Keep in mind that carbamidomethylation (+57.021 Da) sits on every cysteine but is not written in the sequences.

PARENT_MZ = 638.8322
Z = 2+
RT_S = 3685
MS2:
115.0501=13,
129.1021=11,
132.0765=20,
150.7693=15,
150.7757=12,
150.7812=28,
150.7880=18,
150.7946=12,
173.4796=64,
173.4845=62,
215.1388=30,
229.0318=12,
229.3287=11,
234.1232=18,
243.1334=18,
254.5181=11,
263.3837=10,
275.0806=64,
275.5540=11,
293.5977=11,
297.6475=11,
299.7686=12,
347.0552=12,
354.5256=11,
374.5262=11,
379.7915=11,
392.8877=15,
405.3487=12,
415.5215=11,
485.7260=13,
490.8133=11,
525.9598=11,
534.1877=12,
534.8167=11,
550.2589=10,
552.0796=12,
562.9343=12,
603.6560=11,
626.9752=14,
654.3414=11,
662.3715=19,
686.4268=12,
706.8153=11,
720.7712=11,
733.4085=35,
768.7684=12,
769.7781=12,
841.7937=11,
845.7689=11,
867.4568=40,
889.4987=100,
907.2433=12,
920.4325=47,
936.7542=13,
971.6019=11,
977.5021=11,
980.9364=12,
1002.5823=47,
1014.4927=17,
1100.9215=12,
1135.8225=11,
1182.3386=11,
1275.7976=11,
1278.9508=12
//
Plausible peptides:
1. NCIGVAATETLK	0.90
Modifications: only the fixed ones
Elemental formula: C53H93N15O19S
Theoretical neutral mass: 1275.6493 Da
Precursor error: +0.4 ppm
Bonds covered: 4 of 11
From protein: Homoserine kinase (CHLRE_02g082250v5, A8I826)
Observed mass: 1275.650 Da
Order not shown by the fragments: N1-C2, G4-V5, A7-K12
Ions assigned: y1-H2O at 129.1021 | b2 at 275.0806 | y6 at 662.3715 | y7 at 733.4085 | y9 at 889.4987 | y10 at 1002.5823

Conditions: Sampled organism(s): Chlamydomonas reinhardtii. Soluble mating secretome separated by SDS-PAGE, gel slices in-gel digested with trypsin; nanoUPLC C18 reversed-phase, 3-35% acetonitrile gradient, Orbitrap Fusion DDA; Mascot search. Conditions of this sample: material: soluble secretome of mating gametes; extract: SDS-PAGE gel slice, tryptic digest. For digestion, trypsin was used. Spectra were acquired by HCD fragmentation; the instrument was Orbitrap Fusion.